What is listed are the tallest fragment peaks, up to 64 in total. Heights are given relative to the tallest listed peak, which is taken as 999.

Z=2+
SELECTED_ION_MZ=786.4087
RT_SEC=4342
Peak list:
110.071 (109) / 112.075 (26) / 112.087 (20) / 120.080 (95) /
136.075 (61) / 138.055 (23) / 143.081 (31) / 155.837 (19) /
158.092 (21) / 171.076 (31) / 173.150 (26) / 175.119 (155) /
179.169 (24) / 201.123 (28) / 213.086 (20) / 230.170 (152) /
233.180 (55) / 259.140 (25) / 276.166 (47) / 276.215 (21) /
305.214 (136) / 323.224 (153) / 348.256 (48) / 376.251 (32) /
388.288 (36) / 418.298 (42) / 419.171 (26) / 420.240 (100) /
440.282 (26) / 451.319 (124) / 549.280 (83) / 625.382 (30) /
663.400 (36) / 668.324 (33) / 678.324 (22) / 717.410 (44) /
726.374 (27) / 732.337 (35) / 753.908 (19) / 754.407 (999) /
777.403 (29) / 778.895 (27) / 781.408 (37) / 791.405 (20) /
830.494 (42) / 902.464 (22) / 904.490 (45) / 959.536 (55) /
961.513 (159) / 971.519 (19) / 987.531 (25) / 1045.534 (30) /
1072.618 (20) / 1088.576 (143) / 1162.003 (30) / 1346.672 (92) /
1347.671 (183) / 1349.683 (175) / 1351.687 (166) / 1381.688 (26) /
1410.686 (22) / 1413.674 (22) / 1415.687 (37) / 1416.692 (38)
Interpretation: [+304.2071]-N[+0.9840]TM[+15.9949]ILEIC[+57.0215]TR, strong
Modified residues: a TMTpro tag on the N-terminus, deamidation on N1, oxidation on M3 and carbamidomethylation on C8 | Molecular formula: C59[13C]7H115N15[15N]2O22S2 | Precursor error: +0.6 ppm | Matched intensity: 47% | Bonds covered: 7 of 9 | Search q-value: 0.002 | Protein's organism: Homo sapiens | Observed mass: 1570.803 Da | Residues whose order the peaks leave open: T2-M3, I7-C8
Assigned peaks: imm(R-NH3) 112.087, y1-NH3+ 158.092, y1+ 175.119, y2-NH3+ 259.140, y2+ 276.166, whole tag 305.214, y3-NH3+ 419.171, b1+ 420.240, y4+ 549.280, b3+ 668.324, y5+ 678.324, b4-CH4SO+ 717.410, prec-CH4SO++ 754.407, prec-H2O++ 777.403, b4+ 781.408, y6+ 791.405, b5-CH4SO+ 830.494, y7+ 904.490, b6-CH4SO+ 959.536, y8-CH4SO+ 987.531, b7-CH4SO+ 1072.618, y9-CH4SO+ 1088.576

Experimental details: Biological source: Homo sapiens. The protease here was trypsin. The instrument in this experiment was Orbitrap Exploris 480; ions were fragmented by HCD.